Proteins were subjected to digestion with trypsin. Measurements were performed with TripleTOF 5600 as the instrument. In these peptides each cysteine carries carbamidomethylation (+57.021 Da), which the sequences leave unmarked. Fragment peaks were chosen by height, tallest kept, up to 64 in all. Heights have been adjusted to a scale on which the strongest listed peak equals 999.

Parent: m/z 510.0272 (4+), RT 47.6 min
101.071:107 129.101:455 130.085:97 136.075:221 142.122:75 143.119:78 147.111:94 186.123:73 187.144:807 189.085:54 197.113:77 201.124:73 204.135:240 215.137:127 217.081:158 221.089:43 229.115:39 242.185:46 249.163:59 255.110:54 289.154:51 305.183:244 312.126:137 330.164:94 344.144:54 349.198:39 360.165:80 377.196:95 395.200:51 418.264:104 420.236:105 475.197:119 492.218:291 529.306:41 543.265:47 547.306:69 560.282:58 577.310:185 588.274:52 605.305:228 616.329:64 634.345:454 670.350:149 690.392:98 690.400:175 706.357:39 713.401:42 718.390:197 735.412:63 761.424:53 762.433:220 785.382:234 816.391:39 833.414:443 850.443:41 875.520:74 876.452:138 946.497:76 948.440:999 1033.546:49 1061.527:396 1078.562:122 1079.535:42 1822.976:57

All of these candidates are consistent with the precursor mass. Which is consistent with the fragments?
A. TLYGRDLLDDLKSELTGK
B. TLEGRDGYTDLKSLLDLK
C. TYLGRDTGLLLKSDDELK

Select A (TLYGRDLLDDLKSELTGK).

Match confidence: confident
What each peak is: 129.101 [y1-H2O], 130.085 [y1-NH3], 136.075 [Y immonium], 147.111 [y1], 186.123 [y2-H2O], 187.144 [a2], 201.124 [y4-NH3^2+], 204.135 [y2], 215.137 [b2], 305.183 [y3], 330.164 [internal SEL], 344.144 [internal LDD], 377.196 [internal YGR], 418.264 [y4], 492.218 [internal YGRD], 529.306 [y5-H2O], 547.306 [y5], 616.329 [y6-H2O], 634.345 [y6], 706.357 [b6], 762.433 [y7], 875.520 [y8], 1822.976 [y16]